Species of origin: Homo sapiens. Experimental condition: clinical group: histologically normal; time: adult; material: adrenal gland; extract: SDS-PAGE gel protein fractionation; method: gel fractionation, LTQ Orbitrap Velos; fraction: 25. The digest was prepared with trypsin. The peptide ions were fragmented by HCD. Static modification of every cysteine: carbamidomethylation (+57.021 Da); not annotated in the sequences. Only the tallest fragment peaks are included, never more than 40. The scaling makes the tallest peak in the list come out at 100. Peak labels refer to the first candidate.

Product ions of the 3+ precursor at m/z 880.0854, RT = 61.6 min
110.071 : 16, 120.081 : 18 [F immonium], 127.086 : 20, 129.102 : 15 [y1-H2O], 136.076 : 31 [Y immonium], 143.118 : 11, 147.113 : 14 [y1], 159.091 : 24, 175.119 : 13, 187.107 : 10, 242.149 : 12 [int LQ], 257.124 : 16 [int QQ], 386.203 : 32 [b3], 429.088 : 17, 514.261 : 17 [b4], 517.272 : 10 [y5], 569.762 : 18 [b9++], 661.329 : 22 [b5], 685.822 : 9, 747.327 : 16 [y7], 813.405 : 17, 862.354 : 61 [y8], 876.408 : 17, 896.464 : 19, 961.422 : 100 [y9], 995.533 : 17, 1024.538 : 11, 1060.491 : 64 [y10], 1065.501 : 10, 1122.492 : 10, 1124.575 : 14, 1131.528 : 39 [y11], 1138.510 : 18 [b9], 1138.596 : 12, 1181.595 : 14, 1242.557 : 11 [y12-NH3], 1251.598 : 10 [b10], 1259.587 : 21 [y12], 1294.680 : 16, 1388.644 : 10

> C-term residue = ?
K (lysine).

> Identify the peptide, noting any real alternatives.
(carb)-DVKQFYDQALQQAVVDDDANNAK - high, 99%

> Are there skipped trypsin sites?
Total missed: 1 (after K3).